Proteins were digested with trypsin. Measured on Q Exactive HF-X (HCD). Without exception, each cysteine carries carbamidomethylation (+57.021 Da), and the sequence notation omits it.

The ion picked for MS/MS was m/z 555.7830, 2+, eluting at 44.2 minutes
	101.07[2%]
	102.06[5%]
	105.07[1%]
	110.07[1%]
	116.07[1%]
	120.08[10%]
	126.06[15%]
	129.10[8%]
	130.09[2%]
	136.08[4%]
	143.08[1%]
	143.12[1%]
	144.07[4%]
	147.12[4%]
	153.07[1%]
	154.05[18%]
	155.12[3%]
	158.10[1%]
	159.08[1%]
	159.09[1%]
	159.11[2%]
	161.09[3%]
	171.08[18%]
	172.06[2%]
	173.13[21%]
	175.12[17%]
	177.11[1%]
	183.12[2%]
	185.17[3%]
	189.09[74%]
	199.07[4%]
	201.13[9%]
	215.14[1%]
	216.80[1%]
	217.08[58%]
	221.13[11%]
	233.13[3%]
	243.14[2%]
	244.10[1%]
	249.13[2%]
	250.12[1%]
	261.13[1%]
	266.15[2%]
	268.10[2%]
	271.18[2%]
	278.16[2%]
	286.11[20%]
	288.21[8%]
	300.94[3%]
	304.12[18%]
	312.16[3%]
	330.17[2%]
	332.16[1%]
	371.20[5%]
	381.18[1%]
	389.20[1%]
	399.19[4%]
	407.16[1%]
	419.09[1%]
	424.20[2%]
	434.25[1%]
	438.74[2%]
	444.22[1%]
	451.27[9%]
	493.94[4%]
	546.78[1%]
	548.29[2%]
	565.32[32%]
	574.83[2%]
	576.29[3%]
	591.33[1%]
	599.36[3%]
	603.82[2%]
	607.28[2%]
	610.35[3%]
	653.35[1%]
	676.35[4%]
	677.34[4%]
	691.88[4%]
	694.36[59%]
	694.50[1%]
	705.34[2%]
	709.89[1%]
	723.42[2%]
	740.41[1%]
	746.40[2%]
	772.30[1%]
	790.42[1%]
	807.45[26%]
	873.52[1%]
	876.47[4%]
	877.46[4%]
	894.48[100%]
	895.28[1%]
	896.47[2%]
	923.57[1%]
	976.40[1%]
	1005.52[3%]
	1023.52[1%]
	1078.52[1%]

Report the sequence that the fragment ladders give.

Precursor neutral mass is 1109.551 Da (m/z 555.7830, charge state 2+).

y ions, from the C-terminus, starting at water plus a proton (19.018):
y1 175.12: +156.10 = R
y2 288.21: +113.09 = L/I
y3 451.27: +163.06 = Y
y4 565.32: +114.05 = N
y5 694.36: +129.04 = E
y6 807.45: +113.09 = L/I
y7 894.48: +87.03 = S
y8 1023.52: +129.04 = E
How far from the last y ion to MH+? 87.04 = S

b ladder, read from the N-terminal end, beginning with a proton (1.007):
b2 217.08: +216.07 = a gap, perhaps D + T, or E + S
b3 304.12: +87.04 = S

The spectrum is assigned to SESLENYIR, calculated mass 1109.535 Da. Note that the steps do not separate L from I.

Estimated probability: 99%
Identified fragments:
102.06	imm. E
136.08	imm. Y
158.10	y1-17
173.13	internal-SL-28
175.12	y1
183.12	internal-SL-18
189.09	a2
199.07	b2-18
201.13	internal-SL
215.14	internal-LE-28
217.08	b2
243.14	internal-LE
244.10	internal-EN
271.18	y2-17
286.11	b3-18
288.21	y2
304.12	b3
312.16	internal-ESL-18
330.17	internal-ESL
399.19	b4-18
407.16	internal-ENY
434.25	y3-17
438.74	y7-18^2+
444.22	internal-SLEN
451.27	y3
546.78	parent-18^2+
548.29	y4-17
565.32	y4
676.35	y5-18
677.34	y5-17
694.36	y5
790.42	y6-17
807.45	y6
876.47	y7-18
877.46	y7-17
894.48	y7
1005.52	y8-18
1023.52	y8
Probably mixed in: M(ox)AHEETGFGIWQDK (3+, m/z 555.59): y1 147.12, y4 576.29, y6 746.40, b7 772.30, b9 976.40